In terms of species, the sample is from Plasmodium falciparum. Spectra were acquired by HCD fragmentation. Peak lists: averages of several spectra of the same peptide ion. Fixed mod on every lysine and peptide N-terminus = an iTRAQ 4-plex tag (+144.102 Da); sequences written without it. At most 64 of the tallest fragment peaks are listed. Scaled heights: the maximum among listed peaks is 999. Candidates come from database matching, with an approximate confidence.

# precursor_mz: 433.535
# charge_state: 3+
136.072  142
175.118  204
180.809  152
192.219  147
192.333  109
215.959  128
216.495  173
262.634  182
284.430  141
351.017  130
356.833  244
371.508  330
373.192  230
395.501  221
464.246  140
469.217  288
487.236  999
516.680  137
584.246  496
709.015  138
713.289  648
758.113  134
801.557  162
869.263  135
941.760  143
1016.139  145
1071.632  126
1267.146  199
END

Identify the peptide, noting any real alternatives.
NNNVEDMYR
ID confidence: 99%
Lower-ranked matches: nothing close

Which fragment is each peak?
- y1, 175.118
- b2, 373.192
- y3, 469.217
- b3, 487.236
- y4, 584.246
- y5, 713.289

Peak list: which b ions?
b2 and b3.

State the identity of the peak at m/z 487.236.
m/z 487.236 represents b3, namely the first 3 residues (NNN), charge 1+.